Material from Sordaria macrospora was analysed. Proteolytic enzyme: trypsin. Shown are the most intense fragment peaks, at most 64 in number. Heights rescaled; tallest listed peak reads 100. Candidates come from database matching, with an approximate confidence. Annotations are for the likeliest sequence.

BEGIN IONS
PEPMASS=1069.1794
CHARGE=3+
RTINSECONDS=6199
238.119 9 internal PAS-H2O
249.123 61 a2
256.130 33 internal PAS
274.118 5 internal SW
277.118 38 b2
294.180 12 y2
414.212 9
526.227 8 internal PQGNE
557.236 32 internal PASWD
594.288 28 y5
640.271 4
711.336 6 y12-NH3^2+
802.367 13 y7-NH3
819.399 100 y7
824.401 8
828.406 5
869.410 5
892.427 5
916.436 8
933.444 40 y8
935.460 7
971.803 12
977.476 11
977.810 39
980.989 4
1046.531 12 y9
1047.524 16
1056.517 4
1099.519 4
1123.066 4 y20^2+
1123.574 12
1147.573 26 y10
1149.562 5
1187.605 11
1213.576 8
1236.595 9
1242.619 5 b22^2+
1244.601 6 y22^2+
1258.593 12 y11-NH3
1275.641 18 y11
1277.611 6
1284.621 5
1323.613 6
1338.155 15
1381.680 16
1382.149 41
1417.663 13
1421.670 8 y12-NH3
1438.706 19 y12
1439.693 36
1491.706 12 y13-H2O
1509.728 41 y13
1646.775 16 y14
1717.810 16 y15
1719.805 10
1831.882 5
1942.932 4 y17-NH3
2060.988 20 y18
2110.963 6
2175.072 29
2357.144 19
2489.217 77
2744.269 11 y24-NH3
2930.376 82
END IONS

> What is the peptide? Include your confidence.
FEPASWDQALTEIAHAYQTLNPQGNEFK [secure]

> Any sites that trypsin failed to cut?
Missed cleavages: none.